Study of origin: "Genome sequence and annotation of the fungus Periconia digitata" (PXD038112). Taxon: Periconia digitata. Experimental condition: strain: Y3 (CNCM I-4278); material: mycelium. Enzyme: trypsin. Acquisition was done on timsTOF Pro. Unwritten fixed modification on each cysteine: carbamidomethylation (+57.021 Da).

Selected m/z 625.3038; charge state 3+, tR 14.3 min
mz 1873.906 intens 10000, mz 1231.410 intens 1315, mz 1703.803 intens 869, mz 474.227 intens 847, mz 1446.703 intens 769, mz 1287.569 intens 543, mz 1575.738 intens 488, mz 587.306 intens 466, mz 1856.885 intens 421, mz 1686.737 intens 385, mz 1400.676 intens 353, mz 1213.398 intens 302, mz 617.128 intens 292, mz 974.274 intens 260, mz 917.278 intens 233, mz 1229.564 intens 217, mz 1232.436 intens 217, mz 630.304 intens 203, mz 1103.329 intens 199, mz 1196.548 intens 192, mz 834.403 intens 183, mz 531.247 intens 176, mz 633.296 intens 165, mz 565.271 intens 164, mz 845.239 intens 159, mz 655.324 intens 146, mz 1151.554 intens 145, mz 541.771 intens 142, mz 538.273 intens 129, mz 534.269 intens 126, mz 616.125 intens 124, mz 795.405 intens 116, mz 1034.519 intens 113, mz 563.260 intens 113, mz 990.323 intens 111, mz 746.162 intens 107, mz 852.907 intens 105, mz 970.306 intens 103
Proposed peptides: {"AVQEHIDATNAHLPSDR": "99%"}
Elemental formula: C78H124N26O28
Precursor error: -9.7 ppm
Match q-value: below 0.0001
Precursor neutral mass: 1872.890 Da
Stretches of unproven order: A1-V2, D7-N10, A11-H12, P14-R17
Fragment matches: 474.227 = y4; 587.306 = y5; 795.405 = y7; 1196.548 = y11; 655.324 = y12^2; 1446.703 = y13; 1575.738 = y14; 1703.803 = y15; 565.271 = b5; 1400.676 = b13; 1686.737 = y15-NH3; 531.247 = b10-H2O^2; 1873.906 = p